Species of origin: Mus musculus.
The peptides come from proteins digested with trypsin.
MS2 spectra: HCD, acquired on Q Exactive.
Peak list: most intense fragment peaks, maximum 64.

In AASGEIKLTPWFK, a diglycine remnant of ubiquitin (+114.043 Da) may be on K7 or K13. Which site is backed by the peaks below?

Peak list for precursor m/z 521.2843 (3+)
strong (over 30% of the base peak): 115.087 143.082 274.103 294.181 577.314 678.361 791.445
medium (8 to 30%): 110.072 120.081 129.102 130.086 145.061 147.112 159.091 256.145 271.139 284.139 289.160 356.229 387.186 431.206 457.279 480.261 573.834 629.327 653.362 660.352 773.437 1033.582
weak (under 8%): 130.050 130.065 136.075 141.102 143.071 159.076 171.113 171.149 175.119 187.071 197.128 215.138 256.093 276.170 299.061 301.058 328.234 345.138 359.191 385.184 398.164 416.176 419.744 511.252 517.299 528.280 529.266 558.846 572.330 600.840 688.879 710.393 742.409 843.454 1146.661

K7 fits y2 at 294.181, y4 at 577.314 and y6 at 791.445; the alternative, K13, fails to. K7 bears the modification, and the peptide is AASGEIK(gg)LTPWFK.

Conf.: 99%
Explained peaks:
a2	115.087
immonium F	120.081
y1-18	129.102
y1-17	130.086
b2	143.082
int(SG)	145.061
y1	147.112
int(AS)	159.076
immonium W	159.091
int(GE)	187.071
int(LT-18)	197.128
int(LT)	215.138
int(SGE-18)	256.093
int(PW-28)	256.145
int(SGE)	274.103
y2-18	276.170
int(PW)	284.139
y4^2	289.160
y2	294.181
int(IK(gg)-28)	328.234
int(ASGE)	345.138
int(IK(gg))	356.229
int(TPW)	385.184
int(SGEI)	387.186
b5-18	398.164
b5	416.176
int(PWF)	431.206
int(K(gg)LT)	457.279
y3	480.261
b6-18	511.252
y7^2	517.299
b6	529.266
y8^2	573.834
y4	577.314
y5-18	660.352
y5	678.361
y11^2	710.393
y6-18	773.437
y6	791.445
y7	1033.582
y8	1146.661